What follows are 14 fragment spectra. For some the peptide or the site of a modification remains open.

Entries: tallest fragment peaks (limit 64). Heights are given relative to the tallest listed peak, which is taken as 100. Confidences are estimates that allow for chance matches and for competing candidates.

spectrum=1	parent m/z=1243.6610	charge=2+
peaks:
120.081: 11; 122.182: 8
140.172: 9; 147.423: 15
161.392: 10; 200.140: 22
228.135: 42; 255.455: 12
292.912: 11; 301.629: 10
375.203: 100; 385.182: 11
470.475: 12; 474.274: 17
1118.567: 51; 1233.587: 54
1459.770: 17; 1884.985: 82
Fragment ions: y10 (1118.567), y11 +N(+0.98) (1233.587), y13 +LI (1459.770), y17 (1884.985), b2 +NI (228.135), b3 +F (375.203), b4 +V (474.274), a2 (200.140), imm F (120.081)
Proposed sequence: NIFVQPNTILIN(+0.98)SNKGEEVDLK
Conf.: strong
Mods: deamidation on N12; Theoretical neutral mass: 2485.3064 Da; Explained intensity: 80%

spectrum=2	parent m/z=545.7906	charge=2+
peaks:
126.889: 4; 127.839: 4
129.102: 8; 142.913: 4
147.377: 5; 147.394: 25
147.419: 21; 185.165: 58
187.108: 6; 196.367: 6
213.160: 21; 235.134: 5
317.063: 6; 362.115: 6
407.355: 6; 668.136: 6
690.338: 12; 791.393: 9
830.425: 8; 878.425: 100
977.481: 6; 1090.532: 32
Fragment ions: y7 (690.338), y8 +T (791.393), y9 +S (878.425), y10 +V (977.481), b2 +LV (213.160), b9 (830.425), y1-18 (129.102), a2 (185.165), int. VS (187.108)
Proposed sequence: LVSTN(+0.98)TVGGNK
Conf.: weak
Close rivals: LVSTNTVGGN(+0.98)K [very weak]

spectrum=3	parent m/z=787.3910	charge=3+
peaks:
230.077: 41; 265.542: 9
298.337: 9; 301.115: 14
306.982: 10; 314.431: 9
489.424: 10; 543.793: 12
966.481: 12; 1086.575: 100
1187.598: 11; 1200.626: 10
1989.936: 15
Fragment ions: y9 (1086.575), y9(2+) (543.793), b2 +DN (230.077), b3 +A (301.115)
Proposed sequence: DNASQTDLSDILPEDLEEKVK with an M+1 precursor
Conf.: weak

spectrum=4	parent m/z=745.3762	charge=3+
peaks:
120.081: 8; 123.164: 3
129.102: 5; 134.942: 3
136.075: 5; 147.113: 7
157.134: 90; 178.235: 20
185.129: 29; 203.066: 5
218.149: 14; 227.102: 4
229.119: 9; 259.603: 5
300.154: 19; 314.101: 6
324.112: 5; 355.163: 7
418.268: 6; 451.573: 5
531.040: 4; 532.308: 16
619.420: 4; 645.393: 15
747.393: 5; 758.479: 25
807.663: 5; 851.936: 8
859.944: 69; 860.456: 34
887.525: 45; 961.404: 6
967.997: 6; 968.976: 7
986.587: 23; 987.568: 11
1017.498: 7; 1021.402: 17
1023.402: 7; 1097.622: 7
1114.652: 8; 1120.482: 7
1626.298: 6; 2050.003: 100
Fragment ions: y1 +K (147.113), y2 +A (218.149), y4 +SL (418.268), y5 +N (532.308), y6 +L (645.393), y7 +L (758.479), y8 +E (887.525), y9 +V (986.587), y10 +Q (1114.652), y15(2+) (859.944), y17(2+) +SE (967.997), y18 +D (2050.003), b2 +AI (185.129), b3 +D (300.154), b9 (1021.402), b10 +V (1120.482), y1-18 (129.102), y10-17 (1097.622), a2 (157.134), int. DS (203.066), int. EP (227.102), int. ID (229.119)
Proposed sequence: AIDSEPEQEVQVELLNSLAK + a sodium ion in place of a proton (+21.982 Da) (site open)
Conf.: strong

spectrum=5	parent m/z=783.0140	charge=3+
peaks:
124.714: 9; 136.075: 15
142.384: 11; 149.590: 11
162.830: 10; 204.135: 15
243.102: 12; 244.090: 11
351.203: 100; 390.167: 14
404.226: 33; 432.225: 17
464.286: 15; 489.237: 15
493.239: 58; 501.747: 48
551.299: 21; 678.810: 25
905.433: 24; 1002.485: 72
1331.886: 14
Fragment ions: y5 (493.239), y9 (905.433), y10 +P (1002.485), y10(2+) (501.747), y13(2+) +PPC(+57.02) (678.810), b2 +DQ (244.090), int. PYE (390.167), int. PYEV (489.237), imm Y (136.075)
Proposed sequence: DQPYEVVC(+57.02)PPC(+57.02)PPSIN(+0.98)SSSGR
Conf.: strong
Mods: carbamidomethylation on C8, carbamidomethylation on C11 and deamidation on N16; Theoretical neutral mass: 2346.0256 Da; Explained intensity: 51%

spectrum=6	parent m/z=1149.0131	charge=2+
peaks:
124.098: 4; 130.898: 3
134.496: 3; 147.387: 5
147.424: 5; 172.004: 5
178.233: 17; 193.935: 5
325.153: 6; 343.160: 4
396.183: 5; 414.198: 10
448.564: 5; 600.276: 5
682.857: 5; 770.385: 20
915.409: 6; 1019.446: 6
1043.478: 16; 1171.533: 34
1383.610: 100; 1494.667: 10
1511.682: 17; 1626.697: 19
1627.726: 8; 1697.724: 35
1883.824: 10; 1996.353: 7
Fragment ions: y6 (770.385), y9 +ASD (1043.478), y11 +GA (1171.533), y13 +PD (1383.610), y14 +Q (1511.682), y15 +D (1626.697), y16 +A (1697.724), y17 +W (1883.824), b4 (343.160), b5 +A (414.198), b6 +W (600.276), b4-18 (325.153), b5-18 (396.183)
Proposed sequence: PSSAAWADQPDGAASDATFFER
Conf.: strong
Mods: none; Theoretical neutral mass: 2296.0033 Da; Explained intensity: 75%; Cleavage: one end was not made by the enzyme

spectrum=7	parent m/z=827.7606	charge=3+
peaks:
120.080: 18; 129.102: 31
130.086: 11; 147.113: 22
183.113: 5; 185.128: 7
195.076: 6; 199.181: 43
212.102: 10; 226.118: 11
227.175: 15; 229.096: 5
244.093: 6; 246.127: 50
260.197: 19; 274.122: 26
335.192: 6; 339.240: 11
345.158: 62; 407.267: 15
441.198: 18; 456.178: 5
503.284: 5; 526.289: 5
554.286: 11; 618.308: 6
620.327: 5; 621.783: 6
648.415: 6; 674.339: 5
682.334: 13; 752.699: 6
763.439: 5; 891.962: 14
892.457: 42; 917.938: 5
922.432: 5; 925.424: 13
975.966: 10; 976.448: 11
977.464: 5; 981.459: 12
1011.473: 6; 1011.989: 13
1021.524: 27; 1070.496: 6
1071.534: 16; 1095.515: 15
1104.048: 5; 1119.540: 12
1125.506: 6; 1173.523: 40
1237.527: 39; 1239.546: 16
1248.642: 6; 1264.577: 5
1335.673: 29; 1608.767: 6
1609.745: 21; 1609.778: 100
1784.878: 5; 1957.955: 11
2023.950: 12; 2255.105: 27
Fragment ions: y1 +K (147.113), y2 +L (260.197), y3 +F (407.267), y5 +QL (648.415), y6 +D (763.439), y8 +EE (1021.524), y10 +NL (1248.642), y11 +S (1335.673), y15(2+) (891.962), y19 (2255.105), b2 +LL (227.175), b12(2+) (674.339), b17(2+) (981.459), y1-18 (129.102), y1-17 (130.086), y19-17(2+) (1119.540), b6-17 (682.334), a2 (199.181), imm F (120.080)
Proposed sequence: LLNN(+0.98)DKPVNHSNLEEDQLFLK
Conf.: weak
Close rivals: LLN(+0.98)NDKPVNHSNLEEDQLFLK [very weak]; LLNNDKPVN(+0.98)HSNLEEDQLFLK [very weak]

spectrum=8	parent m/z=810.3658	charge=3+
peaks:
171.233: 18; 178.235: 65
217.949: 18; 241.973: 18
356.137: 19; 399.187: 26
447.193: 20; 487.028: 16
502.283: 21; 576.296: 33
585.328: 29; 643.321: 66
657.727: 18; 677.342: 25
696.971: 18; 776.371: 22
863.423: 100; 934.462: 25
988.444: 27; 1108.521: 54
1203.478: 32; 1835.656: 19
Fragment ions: y5 (576.296), y6 +T (677.342), y7 +W (863.423), y8 +A (934.462), y10 +SS (1108.521), b11-18 (1203.478)
Proposed sequence: VRESSTDEDDSVSSAWTGLAC(+57.02)R with an M+1 precursor
Conf.: weak

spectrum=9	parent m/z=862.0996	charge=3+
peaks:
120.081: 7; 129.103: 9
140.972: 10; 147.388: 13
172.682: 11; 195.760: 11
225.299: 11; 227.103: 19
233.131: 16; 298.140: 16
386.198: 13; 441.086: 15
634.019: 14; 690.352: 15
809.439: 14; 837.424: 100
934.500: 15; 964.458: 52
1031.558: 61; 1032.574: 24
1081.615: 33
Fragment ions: y8 (934.500), y9 +P (1031.558), b6 (690.352), b7 +F (837.424), y1-18 (129.103), int. PE (227.103), int. PEA (298.140), imm F (120.081)
Proposed sequence: RSEFVAFPEALSM(+15.99)APYATVQQPK with an M+1 precursor
Conf.: weak

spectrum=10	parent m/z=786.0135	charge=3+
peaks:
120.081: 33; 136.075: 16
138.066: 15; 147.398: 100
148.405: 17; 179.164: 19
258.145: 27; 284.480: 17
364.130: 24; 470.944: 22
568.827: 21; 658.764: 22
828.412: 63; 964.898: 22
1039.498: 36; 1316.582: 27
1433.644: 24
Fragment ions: y11(2+) (658.764), b7 (828.412), b9 +PN (1039.498), imm F (120.081), imm Y (136.075)
Proposed sequence: RADEVWAPNPGDMYNFGEMR with an M+1 precursor
Conf.: weak

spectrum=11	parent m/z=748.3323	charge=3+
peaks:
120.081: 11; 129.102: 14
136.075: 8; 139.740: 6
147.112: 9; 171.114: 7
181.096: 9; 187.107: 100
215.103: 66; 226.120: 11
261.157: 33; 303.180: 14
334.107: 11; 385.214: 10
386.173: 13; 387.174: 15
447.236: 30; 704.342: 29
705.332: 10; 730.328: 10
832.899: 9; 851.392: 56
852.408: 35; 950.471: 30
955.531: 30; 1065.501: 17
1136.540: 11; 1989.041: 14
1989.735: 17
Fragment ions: y1 +K (147.112), y2 +N (261.157), y3 +W (447.236), y5 +EQ (704.342), y6 +F (851.392), y7 +V (950.471), y8 +D (1065.501), y9 +A (1136.540), b2 +DV (215.103), b4 +LG (385.214), y1-18 (129.102), a2 (187.107), int. LG (171.114), int. GEM(+15.99) (334.107), imm F (120.081)
Proposed sequence: DVLGMEQGEM(+15.99)ADVFEQWNK with an M+1 precursor
Conf.: weak
Close rivals: DVLGM(+15.99)EQGEMADVFEQWNK with an M+1 precursor [weak]

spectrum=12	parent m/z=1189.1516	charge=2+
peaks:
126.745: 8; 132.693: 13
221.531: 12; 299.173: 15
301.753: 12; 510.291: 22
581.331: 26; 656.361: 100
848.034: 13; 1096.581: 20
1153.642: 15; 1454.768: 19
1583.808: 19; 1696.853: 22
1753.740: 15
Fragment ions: y6 (656.361), y10 (1096.581), y13 +ETK (1454.768), y14 +E (1583.808), b5 (510.291), b6 +A (581.331)
Proposed sequence: APIVEAVLEETKPEITPPESVK with an M+1 precursor
Conf.: strong
Mods: none; Theoretical neutral mass: 2375.2836 Da; Explained intensity: 62%

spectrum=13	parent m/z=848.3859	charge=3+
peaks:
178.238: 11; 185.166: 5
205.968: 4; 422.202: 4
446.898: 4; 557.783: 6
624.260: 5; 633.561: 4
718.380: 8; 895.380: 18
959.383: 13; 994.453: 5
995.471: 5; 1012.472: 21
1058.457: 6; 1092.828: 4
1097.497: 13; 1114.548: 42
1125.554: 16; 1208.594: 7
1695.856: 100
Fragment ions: y3 +GW(+31.99)K (422.202), y5 +SD (624.260), y8 +STM(+15.99) (959.383), y15(2+) (895.380), b8 (1012.472), b9 +L (1125.554), b8-18 (994.453), b10-18 (1208.594), a2 (185.166)
Proposed sequence: VLQFHEEELTQMVSTM(+15.99)SDGW(+31.99)K
Conf.: weak

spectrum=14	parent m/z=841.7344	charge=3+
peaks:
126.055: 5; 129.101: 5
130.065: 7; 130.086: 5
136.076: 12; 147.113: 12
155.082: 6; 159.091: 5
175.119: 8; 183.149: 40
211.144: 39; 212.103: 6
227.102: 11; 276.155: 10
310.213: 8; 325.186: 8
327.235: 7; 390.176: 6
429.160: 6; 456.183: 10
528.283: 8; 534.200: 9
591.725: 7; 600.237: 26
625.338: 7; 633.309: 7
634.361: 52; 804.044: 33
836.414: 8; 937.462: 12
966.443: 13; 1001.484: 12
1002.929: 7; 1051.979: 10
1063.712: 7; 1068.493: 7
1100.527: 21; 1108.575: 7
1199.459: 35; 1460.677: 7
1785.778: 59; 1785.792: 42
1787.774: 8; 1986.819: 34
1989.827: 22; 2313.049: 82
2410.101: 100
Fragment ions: y1 +K (147.113), y2 +E (276.155), y5 +EVE (633.309), y8 +PRD (1001.484), y15 (1785.778), y19 (2313.049), y20 +P (2410.101), y20(3+) (804.044), b2 +LP (211.144), y1-18 (129.101), y1-17 (130.086), y16-17 (1986.819), a2 (183.149), int. EP (227.102), int. PLV (310.213), int. PLVW(+31.99) (528.283), int. PPLVW(+31.99) (625.338), imm W (159.091)
Proposed sequence: LPPLVW(+31.99)PDNEAEEPRDEVEEK
Conf.: weak

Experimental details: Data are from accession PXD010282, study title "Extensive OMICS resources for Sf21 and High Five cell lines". Species listed for the study: Spodoptera frugiperda and Trichoplusia ni. Enzymatic digestion was performed using trypsin. Peaks come from MaxQuant's processed lists, in which most multiply charged fragments are given as 1+.